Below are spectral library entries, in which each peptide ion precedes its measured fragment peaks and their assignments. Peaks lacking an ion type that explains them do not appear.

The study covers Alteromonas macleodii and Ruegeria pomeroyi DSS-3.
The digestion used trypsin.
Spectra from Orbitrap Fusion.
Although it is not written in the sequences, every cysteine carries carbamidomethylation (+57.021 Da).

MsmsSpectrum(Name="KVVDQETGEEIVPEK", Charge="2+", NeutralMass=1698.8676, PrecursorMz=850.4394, x=np.array([199.107, 227.102, 228.170, 258.144, 276.155, 299.244, 327.237, 355.198, 373.207, 417.159, 442.264, 472.275, 699.371, 1115.514, 1228.601, 1327.672, 1373.639, 1472.699]), i=np.array([9, 16, 3, 4, 4, 2, 3, 4, 100, 2, 10, 12, 3, 16, 19, 25, 12, 11]), ann=["PE-CO internal", "PE internal", "b2", "y2-H2O", "y2", "a3", "b3", "y3-H2O", "y3", "ETGE internal", "b4", "y4", "b6", "b10", "b11", "b12", "y12", "y13"])
Assignment confidence: near certain, 99%

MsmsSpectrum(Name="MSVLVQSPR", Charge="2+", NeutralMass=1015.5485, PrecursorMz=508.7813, x=np.array([158.092, 159.112, 175.119, 185.165, 187.107, 191.085, 201.069, 213.159, 216.097, 219.079, 228.134, 255.145, 272.171, 300.137, 300.189, 315.167, 318.148, 342.177, 359.203, 403.236, 431.231, 469.252, 470.236, 487.262, 586.330, 682.390, 699.413, 798.482, 867.503, 868.496, 885.513]), i=np.array([4, 9, 22, 19, 9, 28, 32, 15, 2, 30, 3, 21, 13, 59, 10, 2, 23, 9, 22, 5, 5, 7, 7, 60, 97, 3, 100, 39, 4, 3, 54]), ann=["y1-NH3", "SV-CO internal", "y1", "VL-CO internal", "SV internal", "a2", "b2-H2O", "VL internal", "QS internal", "b2", "VQ internal", "y2-NH3", "y2", "b3-H2O", "SVL internal", "VQS internal", "b3", "y3-NH3", "y3", "a4", "b4", "y4-H2O", "y4-NH3", "y4", "y5", "y6-NH3", "y6", "y7", "y8-H2O", "y8-NH3", "y8"])
Assignment confidence: near certain, 99%

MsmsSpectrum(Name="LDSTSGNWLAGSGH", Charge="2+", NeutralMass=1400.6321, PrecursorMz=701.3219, x=np.array([156.076, 159.091, 161.092, 171.076, 189.087, 201.123, 203.065, 213.098, 229.118, 259.104, 298.138, 300.128, 316.151, 339.141, 357.150, 399.186, 410.179, 428.188, 523.263, 541.272, 727.350, 841.394, 844.346, 898.413, 968.425, 985.450, 1086.484, 1288.552]), i=np.array([67, 11, 12, 20, 14, 40, 7, 35, 67, 7, 15, 21, 16, 8, 88, 11, 7, 100, 4, 64, 30, 10, 4, 37, 7, 39, 12, 10]), ann=["y1", "imm. W", "ST-CO internal", "ST-H2O internal", "ST internal", "a2", "DS internal", "y2", "b2", "SGN internal", "b3-H2O", "y3", "b3", "y4-H2O", "y4", "b4-H2O", "y5-H2O", "y5", "y6-H2O", "y6", "y7", "y8", "b8-NH3", "y9", "y10-NH3", "y10", "y11", "y13"])
Assignment confidence: near certain, 99%

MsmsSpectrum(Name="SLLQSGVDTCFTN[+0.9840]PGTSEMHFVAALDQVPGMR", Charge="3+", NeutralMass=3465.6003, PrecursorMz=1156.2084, x=np.array([173.128, 175.118, 201.123, 216.098, 242.149, 314.207, 460.235, 687.359, 915.465, 986.499, 1021.994, 1057.537, 1303.679, 1334.114, 1391.606, 1440.747, 1441.124, 1469.663, 1513.184, 2042.957]), i=np.array([65, 17, 100, 22, 63, 39, 100, 77, 17, 55, 86, 49, 48, 41, 47, 43, 17, 17, 43, 53]), ann=["a2", "y1", "b2", "QS internal", "LQ internal", "b3", "y4", "y6", "y8", "y9", "y19++", "y10", "y12", "y24++", "y25++", "y13", "y26++", "y27++", "y28++", "y19"])
Assignment confidence: very likely, 90%

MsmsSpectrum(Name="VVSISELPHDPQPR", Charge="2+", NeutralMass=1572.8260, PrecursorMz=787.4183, x=np.array([171.149, 173.128, 175.119, 199.144, 201.123, 217.081, 253.093, 255.144, 268.165, 272.171, 286.175, 330.167, 350.145, 381.249, 417.195, 423.714, 480.255, 497.282, 588.290, 597.322, 612.312, 688.349, 749.363, 846.421, 959.508, 1088.556, 1175.575, 1375.685, 1376.690]), i=np.array([15, 7, 12, 11, 6, 6, 11, 6, 15, 6, 16, 4, 7, 4, 4, 7, 5, 100, 4, 5, 5, 4, 4, 58, 10, 5, 18, 8, 9]), ann=["a2", "SI-CO internal", "y1", "b2", "SI internal", "SE internal", "HD internal", "y2-NH3", "b3-H2O", "y2", "b3", "ISE internal", "PHD internal", "b4-H2O", "SISE internal", "y7++", "y8++", "y4", "y10++", "b6-H2O", "y5", "y12++", "y6", "y7", "y8", "y9", "y10", "y12", "y12 M+1"])
Assignment confidence: near certain, 99%